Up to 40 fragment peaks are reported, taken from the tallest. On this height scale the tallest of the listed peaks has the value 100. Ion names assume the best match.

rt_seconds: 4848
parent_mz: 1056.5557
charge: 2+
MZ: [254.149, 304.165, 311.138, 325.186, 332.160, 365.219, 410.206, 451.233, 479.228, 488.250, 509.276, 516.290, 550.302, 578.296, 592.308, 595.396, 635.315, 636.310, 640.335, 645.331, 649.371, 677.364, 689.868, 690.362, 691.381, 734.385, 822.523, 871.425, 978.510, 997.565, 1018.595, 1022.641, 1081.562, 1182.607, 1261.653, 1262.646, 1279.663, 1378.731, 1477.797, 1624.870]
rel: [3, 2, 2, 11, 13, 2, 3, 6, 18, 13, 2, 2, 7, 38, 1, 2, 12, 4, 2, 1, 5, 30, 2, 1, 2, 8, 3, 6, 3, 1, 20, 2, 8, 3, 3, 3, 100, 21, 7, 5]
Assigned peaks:
y4	516.290
y5 +E	645.331
y7 +PE	871.425
y9 +PL	1081.562
y10 +T	1182.607
y11 +P	1279.663
y11(2+)	640.335
y12 +V	1378.731
y12(2+)	689.868
y13 +V	1477.797
y14 +F	1624.870
y17(2+) +PAY	978.510
b2 +(carb)-LP	254.149
b3 +A	325.186
b4 +Y	488.250
b5 +F	635.315
b6 +V	734.385
y11-H2O	1261.653
y11-NH3	1262.646
int. YF	311.138
int. PAY	332.160
int. YFV	410.206
int. PAYF	479.228
int. YFVV	509.276
int. PAYFV	578.296
int. PAYFVV	677.364
Possible peptides:
- (carb)-LPAYFVVPTPLPEENVQR - 0.99
Mass error: -3.9 ppm; Matched intensity: 84%; Backbone bonds with an ion: 12 of 17; From protein: Myotubularin-related protein 12 (MTMR12, Q9C0I1); Protein positions: 239-256; Observed mass: 2111.097 Da; Residues the ladder does not order: P10-L11, P12-E13, N15-R18

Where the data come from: The sample was prepared from Homo sapiens. The sample: strain: BT-474; material: cultured breast cancer cells; extract: full proteome, hydrophilic strong anion exchange fractionation; fraction: 10. The digest was prepared with trypsin. Spectra were acquired by HCD fragmentation.